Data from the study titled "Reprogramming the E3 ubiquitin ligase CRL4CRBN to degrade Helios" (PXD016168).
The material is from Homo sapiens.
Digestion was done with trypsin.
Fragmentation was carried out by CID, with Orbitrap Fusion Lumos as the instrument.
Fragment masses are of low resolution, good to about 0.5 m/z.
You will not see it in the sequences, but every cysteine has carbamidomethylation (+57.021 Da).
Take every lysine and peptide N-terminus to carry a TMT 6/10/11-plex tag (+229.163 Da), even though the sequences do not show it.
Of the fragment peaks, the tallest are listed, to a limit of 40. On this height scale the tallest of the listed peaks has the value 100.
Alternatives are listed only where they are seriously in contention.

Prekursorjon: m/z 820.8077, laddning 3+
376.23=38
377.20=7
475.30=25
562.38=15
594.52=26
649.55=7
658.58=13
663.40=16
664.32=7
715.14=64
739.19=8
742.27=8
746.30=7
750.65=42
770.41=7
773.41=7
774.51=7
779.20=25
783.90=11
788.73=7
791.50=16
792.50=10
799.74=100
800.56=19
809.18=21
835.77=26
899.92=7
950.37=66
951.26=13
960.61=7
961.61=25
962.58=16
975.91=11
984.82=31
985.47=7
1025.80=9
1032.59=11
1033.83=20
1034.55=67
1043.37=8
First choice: SADTAATLNLQIAGLQTSVK
Confidence: 90%
Theoretical neutral mass: 2459.4001 Da; Matched intensity: 61%; Protein: Centrosomal protein of 72 kDa (CEP72, Q9P209); Location: 543-562
Fragment assignments:
376.23=38 [y1]
377.20=7 [y1+i]
475.30=25 [y2]
562.38=15 [y3]
594.52=26 [b10^2]
649.55=7 [b11-H2O^2]
658.58=13 [b11^2]
663.40=16 [y4]
664.32=7 [y4+i]
715.14=64 [b12^2]
739.19=8 [n/a]
742.27=8 [n/a]
746.30=7 [b6]
750.65=42 [b13^2]
770.41=7 [n/a]
773.41=7 [y5-H2O]
774.51=7 [n/a]
779.20=25 [b14^2]
783.90=11 [n/a]
788.73=7 [n/a]
791.50=16 [y5]
792.50=10 [y5+i]
799.74=100 [n/a]
800.56=19 [n/a]
809.18=21 [n/a]
835.77=26 [b15^2]
899.92=7 [n/a]
950.37=66 [b17^2]
951.26=13 [n/a]
960.61=7 [b8]
961.61=25 [y7]
962.58=16 [y7+i]
975.91=11 [n/a]
984.82=31 [b18-H2O^2]
985.47=7 [n/a]
1025.80=9 [n/a]
1032.59=11 [y8]
1033.83=20 [n/a]
1034.55=67 [n/a]
1043.37=8 [n/a]